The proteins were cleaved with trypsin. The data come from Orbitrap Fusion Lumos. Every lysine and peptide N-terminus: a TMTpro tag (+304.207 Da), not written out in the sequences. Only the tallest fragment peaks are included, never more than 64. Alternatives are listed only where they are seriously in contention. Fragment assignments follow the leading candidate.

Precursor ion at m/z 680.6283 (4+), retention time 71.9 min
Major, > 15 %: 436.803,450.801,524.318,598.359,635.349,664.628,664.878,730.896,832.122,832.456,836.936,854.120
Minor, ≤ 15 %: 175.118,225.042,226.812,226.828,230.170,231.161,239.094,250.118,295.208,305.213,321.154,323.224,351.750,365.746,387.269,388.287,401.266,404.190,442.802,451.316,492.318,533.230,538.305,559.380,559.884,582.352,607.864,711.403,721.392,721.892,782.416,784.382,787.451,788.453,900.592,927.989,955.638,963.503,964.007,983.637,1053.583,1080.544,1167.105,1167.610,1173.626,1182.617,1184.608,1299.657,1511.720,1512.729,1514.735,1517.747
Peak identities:
ion	m/z
y1	175.12
b1(2+)	231.16
tag ion	305.21
b4(2+)	365.75
b5(2+)	401.27
b6(2+)	450.80
b7(2+)	524.32
y7(2+)	607.86
y5	635.35
prec-CH4SO(4+)	664.63
prec-CH4SO(4+) isotope	664.88
y9-H2O(2+)	721.89
y9(2+)	730.90
y6	782.42
y11(2+)	836.94
b6	900.59
Proposed peptide: RGVLAVM(+15.99)PDMDKFPYTVR (99%)
Mods: oxidation on M7
Formula: C110[13C]14H201N27[15N]4O32S2
Intensity explained: 51%
Cleavages seen: 10 of 17
Measured neutral mass: 2718.484 Da